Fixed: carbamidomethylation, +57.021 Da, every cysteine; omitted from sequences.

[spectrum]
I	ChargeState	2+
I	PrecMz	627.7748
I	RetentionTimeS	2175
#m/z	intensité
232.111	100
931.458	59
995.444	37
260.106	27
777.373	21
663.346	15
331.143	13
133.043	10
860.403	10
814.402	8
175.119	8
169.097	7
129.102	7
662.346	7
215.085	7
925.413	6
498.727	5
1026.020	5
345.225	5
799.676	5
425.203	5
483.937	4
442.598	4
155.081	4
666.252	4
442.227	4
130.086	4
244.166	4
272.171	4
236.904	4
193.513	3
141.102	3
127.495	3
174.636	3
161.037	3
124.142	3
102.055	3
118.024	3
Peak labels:
* 175.119 = y1 +R
* 345.225 = y3 +GL
* 662.346 = y6 +STE
* 777.373 = y7 +D
* 995.444 = y9 +AM[+15.9949]
* 260.106 = b2 +CV
* 331.143 = b3 +A
* 133.043 = a1
* 232.111 = a2
* 102.055 = imm E
Best candidate: CVAM[+15.9949]DSTEGLR
Conf.: high
Modified residues: oxidation on M4; Intensity explained: 54%; Cleavages seen: 6 of 10; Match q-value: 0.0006; Protein: ATP synthase subunit beta (ATPsynbetaL, Q8T4C4); Protein positions: 154-164; Observed mass: 1253.535 Da

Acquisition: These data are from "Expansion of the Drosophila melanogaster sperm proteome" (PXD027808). In terms of species, the sample is from Drosophila melanogaster. For digestion, trypsin was used. The data come from Q Exactive.